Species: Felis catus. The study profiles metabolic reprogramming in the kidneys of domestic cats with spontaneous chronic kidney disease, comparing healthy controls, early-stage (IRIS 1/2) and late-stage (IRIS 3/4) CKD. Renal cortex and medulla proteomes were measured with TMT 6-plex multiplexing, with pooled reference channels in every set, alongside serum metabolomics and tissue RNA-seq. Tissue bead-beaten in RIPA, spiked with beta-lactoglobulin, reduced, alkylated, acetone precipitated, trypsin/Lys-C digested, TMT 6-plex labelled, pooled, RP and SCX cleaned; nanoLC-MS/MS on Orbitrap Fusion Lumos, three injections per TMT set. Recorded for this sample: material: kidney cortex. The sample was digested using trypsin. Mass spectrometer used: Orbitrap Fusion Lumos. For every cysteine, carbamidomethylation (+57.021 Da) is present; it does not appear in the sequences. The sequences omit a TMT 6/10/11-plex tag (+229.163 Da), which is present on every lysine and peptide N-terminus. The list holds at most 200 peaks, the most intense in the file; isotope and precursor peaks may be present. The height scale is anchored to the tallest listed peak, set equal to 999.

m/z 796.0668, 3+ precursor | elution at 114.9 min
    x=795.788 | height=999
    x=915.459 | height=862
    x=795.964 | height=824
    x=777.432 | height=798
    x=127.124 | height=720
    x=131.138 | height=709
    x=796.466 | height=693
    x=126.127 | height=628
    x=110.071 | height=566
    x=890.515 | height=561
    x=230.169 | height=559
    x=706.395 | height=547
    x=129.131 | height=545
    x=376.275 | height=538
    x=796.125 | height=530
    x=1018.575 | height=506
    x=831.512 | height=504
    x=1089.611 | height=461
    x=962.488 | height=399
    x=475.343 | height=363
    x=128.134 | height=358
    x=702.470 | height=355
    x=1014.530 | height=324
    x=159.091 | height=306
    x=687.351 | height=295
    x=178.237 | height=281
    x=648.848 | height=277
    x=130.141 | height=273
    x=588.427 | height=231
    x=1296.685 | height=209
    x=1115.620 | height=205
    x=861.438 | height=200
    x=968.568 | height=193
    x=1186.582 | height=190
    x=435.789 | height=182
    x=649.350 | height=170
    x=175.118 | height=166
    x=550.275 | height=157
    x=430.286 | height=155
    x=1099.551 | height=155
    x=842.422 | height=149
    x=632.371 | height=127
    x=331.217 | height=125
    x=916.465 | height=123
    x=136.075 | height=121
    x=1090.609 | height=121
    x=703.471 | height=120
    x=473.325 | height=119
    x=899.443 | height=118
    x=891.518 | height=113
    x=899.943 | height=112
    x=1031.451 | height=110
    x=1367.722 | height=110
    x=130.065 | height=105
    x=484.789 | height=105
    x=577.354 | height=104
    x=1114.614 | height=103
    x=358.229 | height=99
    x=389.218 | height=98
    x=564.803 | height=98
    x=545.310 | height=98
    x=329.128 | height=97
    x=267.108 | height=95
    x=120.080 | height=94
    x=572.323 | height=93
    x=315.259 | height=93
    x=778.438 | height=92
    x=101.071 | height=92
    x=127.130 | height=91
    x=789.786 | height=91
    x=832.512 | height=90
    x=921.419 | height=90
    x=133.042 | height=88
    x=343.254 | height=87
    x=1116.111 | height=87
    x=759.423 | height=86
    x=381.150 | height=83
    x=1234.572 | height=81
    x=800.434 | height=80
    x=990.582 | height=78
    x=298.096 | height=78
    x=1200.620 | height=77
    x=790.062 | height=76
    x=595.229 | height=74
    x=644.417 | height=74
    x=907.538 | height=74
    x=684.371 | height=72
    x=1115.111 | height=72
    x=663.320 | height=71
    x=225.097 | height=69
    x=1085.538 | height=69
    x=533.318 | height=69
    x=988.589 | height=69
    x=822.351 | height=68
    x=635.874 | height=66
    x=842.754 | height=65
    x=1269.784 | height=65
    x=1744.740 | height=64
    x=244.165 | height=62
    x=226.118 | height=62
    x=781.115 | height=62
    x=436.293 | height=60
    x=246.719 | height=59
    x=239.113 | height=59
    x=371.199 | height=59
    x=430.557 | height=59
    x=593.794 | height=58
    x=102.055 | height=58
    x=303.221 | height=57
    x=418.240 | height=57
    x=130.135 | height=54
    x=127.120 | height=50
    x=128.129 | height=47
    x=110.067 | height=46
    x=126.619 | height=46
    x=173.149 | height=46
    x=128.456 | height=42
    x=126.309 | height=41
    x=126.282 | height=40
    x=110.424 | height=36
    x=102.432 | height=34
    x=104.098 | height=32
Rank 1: QVDDLDVWSHTNDTIGSVR
ID confidence: 99%
Formula: C99[13C]4H161N28[15N]O36 | Explained intensity: 36% | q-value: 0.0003 | From protein: ubiquitinyl hydrolase 1 (USP9X, A0ABI7VT63) | Species: Felis catus | Observed mass: 2385.179 Da
Peaks accounted for:
- 175.118: y1+
- 418.240: y4+
- 632.371: y6+
- 861.438: y8+
- 962.488: y9+
- 1099.551: y10+
- 550.275: y10++
- 1186.582: y11+
- 593.794: y11++
- 358.229: b1+
- 572.323: b3+
- 687.351: b4+
- 800.434: b5+
- 915.459: b6+
- 1014.530: b7+
- 790.062: p-H2O+++
- 101.071: imm Q
- 110.071: imm H
- 159.091: imm W
- 230.169: cleaved tag
- 126.127: reporter
- 127.120: reporter
- 127.124: reporter
- 127.130: reporter
- 128.129: reporter
- 128.134: reporter
- 129.131: reporter
- 130.135: reporter
- 130.141: reporter
- 131.138: reporter
- 916.465: b6+ 13C
Further peaks fit a co-eluting peptide: TVFEALQAPACHENLVK/3 at m/z 795.77, with y1+ 376.275, b2+ 430.286, y2+ 475.343, b3+ 577.354, y3+ 588.427, y4+ 702.470, b4+ 706.395, b5+ 777.432, y5+ 831.512, b6+ 890.515, y6+ 968.568, b7+ 1018.575, b8+ 1089.611, y9+ 1296.685, y10+ 1367.722